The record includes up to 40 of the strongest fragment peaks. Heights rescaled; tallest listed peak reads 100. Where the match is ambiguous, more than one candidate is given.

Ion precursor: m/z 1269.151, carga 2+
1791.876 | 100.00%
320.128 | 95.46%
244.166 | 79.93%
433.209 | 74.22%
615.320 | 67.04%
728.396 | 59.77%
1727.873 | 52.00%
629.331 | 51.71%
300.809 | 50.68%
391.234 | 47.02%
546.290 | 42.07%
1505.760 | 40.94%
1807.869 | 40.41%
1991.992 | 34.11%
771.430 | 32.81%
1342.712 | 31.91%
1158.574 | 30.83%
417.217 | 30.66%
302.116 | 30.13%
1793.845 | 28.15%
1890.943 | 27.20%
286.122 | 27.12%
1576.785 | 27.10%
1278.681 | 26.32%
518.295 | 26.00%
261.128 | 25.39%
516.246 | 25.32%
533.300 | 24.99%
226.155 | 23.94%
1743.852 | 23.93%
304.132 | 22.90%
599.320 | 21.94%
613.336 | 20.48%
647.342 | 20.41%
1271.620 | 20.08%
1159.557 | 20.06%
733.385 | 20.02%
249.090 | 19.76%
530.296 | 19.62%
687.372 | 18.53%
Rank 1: ATM[Oxidation]LLTVGGTAYAIYM[Oxidation]LAMAAFPK 50% or ATM[Oxidation]LLTVGGTAYAIYMLAM[Oxidation]AAFPK 50%
The fragments leave the site open.
Ions assigned (top candidate):
- 244.166: y2
- 391.234: y3
- 533.300: y5
- 1158.574: y10
- 1342.712: y12
- 1505.760: y13
- 1576.785: y14
- 1791.876: y17
- 1890.943: y18
- 1991.992: y19
- 320.128: b3
- 433.209: b4
- 546.290: b5
- 647.342: b6
- 226.155: y2-H2O
- 1278.681: y12-CH4SO
- 1727.873: y17-CH4SO
- 302.116: b3-H2O
- 629.331: b6-H2O
- 728.396: b7-H2O
- 249.090: int(TM[Oxidation])
- 261.128: int(M[Oxidation]L)

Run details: Species of origin: Rattus norvegicus. The sample: strain: Sprague-Dawley; material: liver; treatment: none (standard diet alone); dose: 0 mg/kg body weight; medium: standard diet; time: 12 weeks. The peptides result from digestion with trypsin. MS instrument: Q Exactive | fragmentation: HCD.